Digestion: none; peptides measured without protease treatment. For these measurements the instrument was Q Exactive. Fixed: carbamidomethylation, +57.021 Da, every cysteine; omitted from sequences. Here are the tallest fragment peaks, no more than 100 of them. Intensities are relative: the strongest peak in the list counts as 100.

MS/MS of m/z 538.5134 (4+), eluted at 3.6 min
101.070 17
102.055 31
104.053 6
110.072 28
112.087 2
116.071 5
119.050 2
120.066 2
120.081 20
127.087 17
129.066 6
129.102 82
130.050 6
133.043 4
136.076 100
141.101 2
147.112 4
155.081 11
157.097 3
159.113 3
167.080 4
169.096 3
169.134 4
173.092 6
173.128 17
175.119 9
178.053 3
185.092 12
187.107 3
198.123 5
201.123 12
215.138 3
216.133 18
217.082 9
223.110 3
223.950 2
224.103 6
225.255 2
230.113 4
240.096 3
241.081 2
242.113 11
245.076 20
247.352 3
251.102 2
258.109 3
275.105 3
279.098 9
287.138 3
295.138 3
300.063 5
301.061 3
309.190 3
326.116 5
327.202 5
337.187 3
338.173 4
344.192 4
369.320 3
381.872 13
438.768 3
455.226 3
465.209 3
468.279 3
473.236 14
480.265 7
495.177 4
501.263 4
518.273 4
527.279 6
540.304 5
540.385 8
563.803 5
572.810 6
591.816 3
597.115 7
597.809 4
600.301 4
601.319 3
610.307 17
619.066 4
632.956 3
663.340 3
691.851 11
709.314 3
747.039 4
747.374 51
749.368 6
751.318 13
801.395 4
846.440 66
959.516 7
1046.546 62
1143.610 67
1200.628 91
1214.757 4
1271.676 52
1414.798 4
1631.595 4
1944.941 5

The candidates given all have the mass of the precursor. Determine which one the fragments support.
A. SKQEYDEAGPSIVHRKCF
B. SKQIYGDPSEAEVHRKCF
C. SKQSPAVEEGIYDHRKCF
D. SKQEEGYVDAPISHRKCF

A, SKQEYDEAGPSIVHRKCF. Tally of matched b and y ions: 15 for A, 6 for B, 5 for C and 6 for D.

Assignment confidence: 0.98
What each peak is: 136.076 immonium Y, 1200.628 y10, 1143.610 y9, 846.440 y6, 1046.546 y8, 1271.676 y11, 747.374 y5, 102.055 immonium E, 110.072 immonium H, 120.081 immonium F, 245.076 int. DE, 216.133 b2, 173.128 int. SI-CO, 127.087 int. GP-CO, 610.307 y4, 101.070 immonium Q, 473.236 b4, 381.872 y9+++, 751.318 b6, 201.123 int. SI, 185.092 int. PS, 242.113 int. GPS, 155.081 int. GP, 691.851 y12-H2O++, 279.098 int. YD, 217.082 int. DE-CO, 959.516 y7, 480.265 y7++, 749.368 y13-H2O++, 224.103 int. GPS-H2O, 129.066 int. AG, 198.123 b2-H2O, 326.116 y2, 563.803 y9-NH3++, 230.113 int. QE-CO, 133.043 immonium C(cam), 167.080 int. PS-H2O, 344.192 b3, 157.097 int. PS-CO, 455.226 b4-H2O, 258.109 int. QE, 591.816 y10-H2O++, 240.096 int. QE-H2O, 251.102 int. YD-CO, 112.087 immonium R-NH3